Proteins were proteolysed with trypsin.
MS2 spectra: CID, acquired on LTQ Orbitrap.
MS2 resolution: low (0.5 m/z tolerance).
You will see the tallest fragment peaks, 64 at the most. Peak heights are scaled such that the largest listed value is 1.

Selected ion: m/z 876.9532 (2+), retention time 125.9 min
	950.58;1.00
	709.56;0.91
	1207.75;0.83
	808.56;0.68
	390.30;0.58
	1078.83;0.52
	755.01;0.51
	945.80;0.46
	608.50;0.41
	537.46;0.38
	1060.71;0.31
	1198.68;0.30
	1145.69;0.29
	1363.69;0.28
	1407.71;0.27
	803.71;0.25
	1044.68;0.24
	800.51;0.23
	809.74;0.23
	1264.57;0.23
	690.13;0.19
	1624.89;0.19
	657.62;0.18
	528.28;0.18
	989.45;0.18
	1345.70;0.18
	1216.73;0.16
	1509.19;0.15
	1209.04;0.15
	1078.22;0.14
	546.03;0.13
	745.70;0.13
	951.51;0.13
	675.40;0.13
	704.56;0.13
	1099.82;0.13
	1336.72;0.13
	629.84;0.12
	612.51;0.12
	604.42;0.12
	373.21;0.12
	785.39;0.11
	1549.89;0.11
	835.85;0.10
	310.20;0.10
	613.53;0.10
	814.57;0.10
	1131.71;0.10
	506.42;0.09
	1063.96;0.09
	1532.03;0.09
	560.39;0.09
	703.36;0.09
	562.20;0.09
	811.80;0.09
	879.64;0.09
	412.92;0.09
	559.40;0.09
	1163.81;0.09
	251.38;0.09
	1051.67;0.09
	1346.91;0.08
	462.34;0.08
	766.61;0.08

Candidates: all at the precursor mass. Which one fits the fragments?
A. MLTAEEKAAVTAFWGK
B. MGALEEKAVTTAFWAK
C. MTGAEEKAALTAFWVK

Best fit: A
The b and y ion matches total 25 for A, 7 for B and 2 for C.

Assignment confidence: firm
Assignments: y3 390.30, y4 537.46, y5 608.50, y6 709.56, y7 808.56, y8 879.64, y9 950.58, y10 1078.83, y11 1207.75, y11++ 604.42, y12 1336.72, y13 1407.71, y13++ 704.56, y14++ 755.01, y15++ 811.80, b6 675.40, b7 803.71, b9 945.80, b10 1044.68, b11 1145.69, b12 1216.73, b13 1363.69, b14 1549.89, b5-H2O 528.28, b6-H2O 657.62, b7-H2O 785.39, b12-H2O 1198.68, b13-H2O 1345.70, b14-H2O 1532.03, y7 13C 809.74, y9 13C 951.51